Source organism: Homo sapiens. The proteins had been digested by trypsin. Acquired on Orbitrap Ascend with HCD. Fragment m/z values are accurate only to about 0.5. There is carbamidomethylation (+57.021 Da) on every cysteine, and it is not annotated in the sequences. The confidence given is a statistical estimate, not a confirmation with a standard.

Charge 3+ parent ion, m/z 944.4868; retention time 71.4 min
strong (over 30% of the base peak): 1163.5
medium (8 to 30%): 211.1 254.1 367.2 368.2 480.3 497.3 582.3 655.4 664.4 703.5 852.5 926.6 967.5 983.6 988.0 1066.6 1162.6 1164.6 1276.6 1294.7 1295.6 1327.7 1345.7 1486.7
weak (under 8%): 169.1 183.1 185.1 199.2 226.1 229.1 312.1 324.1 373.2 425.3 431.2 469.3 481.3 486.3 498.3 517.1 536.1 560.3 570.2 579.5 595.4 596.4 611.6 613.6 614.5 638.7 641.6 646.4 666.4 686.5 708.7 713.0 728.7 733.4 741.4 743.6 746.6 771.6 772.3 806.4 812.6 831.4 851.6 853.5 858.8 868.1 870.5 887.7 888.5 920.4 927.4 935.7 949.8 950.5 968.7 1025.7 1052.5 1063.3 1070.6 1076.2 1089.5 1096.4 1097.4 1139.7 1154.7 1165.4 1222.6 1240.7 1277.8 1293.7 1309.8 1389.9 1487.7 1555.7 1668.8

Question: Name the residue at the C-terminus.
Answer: That is arginine (R).

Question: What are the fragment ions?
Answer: y3 +FVR(+10) at 431.2, y4 +E at 560.3, y6 +YE at 852.5, y7 +D at 967.5, y8 +V at 1066.6, y9 +P at 1163.5, y9(2+) at 582.3, y10 +L at 1276.6, y12 +PL at 1486.7, b4 at 497.3, b7 +PEF at 870.5, b8 +L at 983.6, b9 +S at 1070.6, b12 +STS at 1345.7, b15 +PLL at 1668.8, b11-H2O at 1240.7, b12-H2O at 1327.7, b12-H2O(2+) at 664.4, a4 at 469.3, y6 M+1 at 853.5, y7 M+1 at 968.7, y9 M+1 at 1164.6, y10 M+1 at 1277.8, y12 M+1 at 1487.7

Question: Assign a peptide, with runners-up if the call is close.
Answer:
1. VIFHPEFLSSTSPLLPVDYEEFVR(+10) [99%]

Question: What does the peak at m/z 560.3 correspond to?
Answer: Ion y4 is the peak at m/z 560.3: the last 4 residues (EFVR), charge 1+.

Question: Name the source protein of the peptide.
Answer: Glycogen [starch] synthase, muscle (GYS1, P13807), residues 475 to 498.